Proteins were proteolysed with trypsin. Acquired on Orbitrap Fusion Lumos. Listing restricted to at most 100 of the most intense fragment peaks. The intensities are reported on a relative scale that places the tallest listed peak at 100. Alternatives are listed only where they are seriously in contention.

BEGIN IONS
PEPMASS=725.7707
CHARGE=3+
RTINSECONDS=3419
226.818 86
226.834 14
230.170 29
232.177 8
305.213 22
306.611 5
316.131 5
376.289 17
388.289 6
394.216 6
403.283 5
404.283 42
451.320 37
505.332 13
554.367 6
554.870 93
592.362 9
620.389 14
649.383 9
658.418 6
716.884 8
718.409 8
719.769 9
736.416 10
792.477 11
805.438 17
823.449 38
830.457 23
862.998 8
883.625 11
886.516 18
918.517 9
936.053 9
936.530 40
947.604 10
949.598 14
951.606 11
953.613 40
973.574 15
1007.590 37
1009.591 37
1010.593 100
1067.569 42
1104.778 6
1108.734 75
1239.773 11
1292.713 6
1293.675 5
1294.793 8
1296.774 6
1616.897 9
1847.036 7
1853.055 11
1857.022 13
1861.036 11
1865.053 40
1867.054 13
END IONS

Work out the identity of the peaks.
{"305.213": "intact tag", "376.289": "a1+", "404.283": "b1+", "451.320": "y1+", "505.332": "b2+", "554.870": "y4++", "592.362": "b3+", "620.389": "y5++", "649.383": "b4+", "658.418": "internal PQK[TMTpro]", "718.409": "b5-H2O+", "719.769": "precursor-H2O+++", "736.416": "b5+", "792.477": "y9++", "805.438": "b6-H2O+", "823.449": "b6+", "862.998": "b11++", "883.625": "y2+", "886.516": "y11++", "918.517": "b7-H2O+", "936.530": "b7+", "1067.569": "b8+", "1108.734": "y4+", "1239.773": "y5+"}

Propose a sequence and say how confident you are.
{"[TMTpro]-VTSGSSLMPQK[TMTpro]K[TMTpro]": "99%"}

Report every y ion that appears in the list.
y1, y2, y4, y5, y9 and y11.

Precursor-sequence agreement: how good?
Error -0.5 ppm vs. calculated m/z 725.7711.

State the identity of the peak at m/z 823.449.
Peak at m/z 823.449, assigned b6+: the first 6 residues (VTSGSS), charge 1+.